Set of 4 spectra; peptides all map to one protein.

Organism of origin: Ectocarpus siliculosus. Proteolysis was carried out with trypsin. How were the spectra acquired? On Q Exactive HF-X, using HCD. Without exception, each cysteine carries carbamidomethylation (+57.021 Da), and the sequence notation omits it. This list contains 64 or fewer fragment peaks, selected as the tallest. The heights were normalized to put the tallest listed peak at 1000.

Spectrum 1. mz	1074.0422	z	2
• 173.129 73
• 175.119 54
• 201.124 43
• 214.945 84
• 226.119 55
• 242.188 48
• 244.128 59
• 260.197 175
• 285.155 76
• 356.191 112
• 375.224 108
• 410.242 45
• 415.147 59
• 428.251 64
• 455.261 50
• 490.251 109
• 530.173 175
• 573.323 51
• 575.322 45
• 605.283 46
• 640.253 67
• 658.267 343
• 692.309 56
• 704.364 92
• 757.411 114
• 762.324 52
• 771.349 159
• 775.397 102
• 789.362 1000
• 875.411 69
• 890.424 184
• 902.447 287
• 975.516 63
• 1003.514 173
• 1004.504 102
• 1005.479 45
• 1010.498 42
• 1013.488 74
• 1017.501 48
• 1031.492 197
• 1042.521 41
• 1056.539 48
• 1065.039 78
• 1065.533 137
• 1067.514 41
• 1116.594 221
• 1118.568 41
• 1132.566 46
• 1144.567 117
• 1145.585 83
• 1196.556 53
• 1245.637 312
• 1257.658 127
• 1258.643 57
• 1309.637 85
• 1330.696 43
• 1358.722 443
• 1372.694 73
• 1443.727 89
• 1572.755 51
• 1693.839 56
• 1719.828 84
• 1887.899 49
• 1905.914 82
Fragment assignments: 789.362 is y7, 1358.722 is b12, 658.267 is PSDDDK internal, 1245.637 is b11, 902.447 is y8, 1116.594 is b10, 1031.492 is y9, 890.424 is b8, 260.197 is y2, 530.173 is PSDDD internal, 1003.514 is b9, 771.349 is y7-H2O, 1065.533 is p-NH3 2+, 1257.658 is y11, 1144.567 is y10, 490.251 is y4, 375.224 is y3, 775.397 is b7, 704.364 is b6, 1443.727 is y13, 1719.828 is y15, 1905.914 is y17, 1065.039 is p-H2O 2+, 1013.488 is y9-H2O, 1372.694 is y12, 428.251 is b4, 975.516 is a9, 415.147 is PSDD internal, 244.128 is DK internal, 692.309 is y6, 1572.755 is y14, 1887.899 is b17, 242.188 is b2, 605.283 is y5, 575.322 is b5, 410.242 is b4-H2O
Rank 1: KIGEFEADLIELPSDDDKL [98%]

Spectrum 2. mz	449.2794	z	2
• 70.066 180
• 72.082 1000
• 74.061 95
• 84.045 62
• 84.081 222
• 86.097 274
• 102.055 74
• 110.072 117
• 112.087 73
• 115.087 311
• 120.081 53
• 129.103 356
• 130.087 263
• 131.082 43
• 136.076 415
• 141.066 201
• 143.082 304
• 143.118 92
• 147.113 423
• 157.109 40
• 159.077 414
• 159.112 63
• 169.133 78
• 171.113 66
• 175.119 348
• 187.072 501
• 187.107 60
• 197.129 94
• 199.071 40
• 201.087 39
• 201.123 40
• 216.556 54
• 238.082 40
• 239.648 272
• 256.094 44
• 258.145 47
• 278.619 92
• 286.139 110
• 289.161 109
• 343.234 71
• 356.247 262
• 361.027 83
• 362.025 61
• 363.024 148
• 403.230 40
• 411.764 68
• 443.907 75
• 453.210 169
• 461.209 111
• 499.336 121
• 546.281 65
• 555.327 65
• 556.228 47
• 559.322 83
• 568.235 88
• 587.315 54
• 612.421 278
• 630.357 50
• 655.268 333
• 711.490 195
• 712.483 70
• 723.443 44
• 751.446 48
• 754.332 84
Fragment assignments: 72.082 is imm. V, 187.072 is b2, 147.113 is y1, 159.077 is a2, 129.103 is y1-H2O, 612.421 is y5, 86.097 is imm. L/I, 130.087 is y1-NH3, 356.247 is y6 2+, 84.081 is imm. K-NH3, 711.490 is y6, 70.066 is imm. P, 499.336 is y4, 286.139 is b3, 197.129 is PV internal, 169.133 is PV-CO internal, 102.055 is imm. E, 112.087 is imm. R-NH3, 343.234 is y3, 411.764 is y7-H2O 2+, 555.327 is b5, 84.045 is imm. E-H2O, 751.446 is b7, 258.145 is a3
Rank 1: GEVLRPVK [99%]

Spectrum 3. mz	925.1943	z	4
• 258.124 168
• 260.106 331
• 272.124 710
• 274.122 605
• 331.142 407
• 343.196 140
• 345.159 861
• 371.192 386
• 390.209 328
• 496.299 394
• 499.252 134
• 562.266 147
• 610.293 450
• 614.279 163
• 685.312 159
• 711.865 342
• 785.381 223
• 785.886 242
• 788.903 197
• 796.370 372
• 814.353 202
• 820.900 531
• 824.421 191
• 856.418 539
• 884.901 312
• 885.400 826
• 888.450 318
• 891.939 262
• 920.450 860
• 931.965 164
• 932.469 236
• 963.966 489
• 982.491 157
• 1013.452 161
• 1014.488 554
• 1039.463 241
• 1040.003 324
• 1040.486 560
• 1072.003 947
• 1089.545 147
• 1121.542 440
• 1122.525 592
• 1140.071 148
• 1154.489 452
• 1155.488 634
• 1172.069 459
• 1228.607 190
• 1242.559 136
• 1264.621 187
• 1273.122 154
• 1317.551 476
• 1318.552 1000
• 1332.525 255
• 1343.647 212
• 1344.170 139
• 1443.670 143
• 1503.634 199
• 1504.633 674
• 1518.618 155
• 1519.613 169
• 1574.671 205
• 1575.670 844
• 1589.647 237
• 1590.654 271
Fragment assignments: 1072.003 is y21 2+, 920.450 is y18 2+, 885.400 is b9, 272.124 is b3, 1155.488 is b12-NH3 M+1, 1014.488 is y20 2+, 856.418 is y16 2+, 820.900 is y15 2+, 963.966 is y19 2+, 1172.069 is y23 2+, 1154.489 is b12-NH3, 1121.542 is y22 2+, 496.299 is y4, 371.192 is b4, 711.865 is y13 2+, 1040.003 is y21-CH4SO 2+, 888.450 is y18-CH4SO 2+, 891.939 is y17 2+, 785.886 is y14 2+ M+1, 932.469 is y19-CH4SO 2+ M+1, 785.381 is y14 2+, 814.353 is b8, 788.903 is y15-CH4SO 2+, 824.421 is y16-CH4SO 2+, 1228.607 is y24 2+, 931.965 is y19-CH4SO 2+, 614.279 is b6, 1013.452 is b10, 685.312 is b7, 982.491 is y20-CH4SO 2+, 343.196 is a4, 1242.559 is b13, 499.252 is b5
Rank 1: GDVVQDAEAQGTALTVDTSGAAAM(ox)GGPAFERPDAHIR [99%]

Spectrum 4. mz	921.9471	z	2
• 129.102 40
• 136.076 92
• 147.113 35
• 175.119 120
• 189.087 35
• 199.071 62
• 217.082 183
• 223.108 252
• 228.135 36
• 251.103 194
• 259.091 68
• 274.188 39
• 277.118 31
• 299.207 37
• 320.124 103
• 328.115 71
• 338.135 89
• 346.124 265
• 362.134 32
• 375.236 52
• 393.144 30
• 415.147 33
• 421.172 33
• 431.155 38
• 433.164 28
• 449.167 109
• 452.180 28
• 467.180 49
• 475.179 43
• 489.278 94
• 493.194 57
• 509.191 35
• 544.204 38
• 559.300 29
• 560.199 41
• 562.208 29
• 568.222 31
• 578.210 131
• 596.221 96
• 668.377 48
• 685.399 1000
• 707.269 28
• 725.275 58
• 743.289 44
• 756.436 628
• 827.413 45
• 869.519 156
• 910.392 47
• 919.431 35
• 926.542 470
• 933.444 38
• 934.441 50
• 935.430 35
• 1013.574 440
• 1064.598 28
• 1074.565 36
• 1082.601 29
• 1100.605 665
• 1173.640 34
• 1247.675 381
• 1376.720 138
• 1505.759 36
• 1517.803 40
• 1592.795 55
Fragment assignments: 685.399 is y6, 1100.605 is y11, 756.436 is y7, 926.542 is y9, 1013.574 is y10, 1247.675 is y12, 346.124 is SEE internal, 223.108 is a2, 251.103 is b2, 217.082 is SE internal, 869.519 is y8, 1376.720 is y13, 578.210 is b5-H2O, 175.119 is y1, 449.167 is b4-H2O, 320.124 is b3-H2O, 596.221 is b5, 489.278 is y4, 136.076 is imm. Y, 338.135 is b3, 328.115 is SEE-H2O internal, 259.091 is EE internal, 199.071 is SE-H2O internal, 725.275 is b6-H2O, 493.194 is SEEF internal, 1592.795 is y15, 375.236 is y3, 467.180 is b4, 668.377 is y6-NH3, 743.289 is b6, 274.188 is y2, 1505.759 is y14, 189.087 is SE-CO internal, 509.191 is YSEE internal, 568.222 is a5, 277.118 is EF internal, 1082.601 is y11-H2O
Rank 1: SYSEEFSSGLAPVNTVR [99%]
Probably co-isolated: GLGVGSSLVEEDKLELAK (2+, m/z 922.50): 147.113 is y1, 228.135 is b3, 1074.565 is y9, 1173.640 is y10, 1517.803 is y14

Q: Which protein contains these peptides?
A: Uncharacterized protein (Esi_0012_0033, D8LDF5).

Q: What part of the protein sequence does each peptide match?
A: SYSEEFSSGLAPVNTVR (171-187), GDVVQDAEAQGTALTVDTSGAAAMGGPAFERPDAHIR (278-314), GEVLRPVK (315-322), KIGEFEADLIELPSDDDKL (332-350).

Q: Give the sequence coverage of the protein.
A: Covered residues: 81/350 (23%).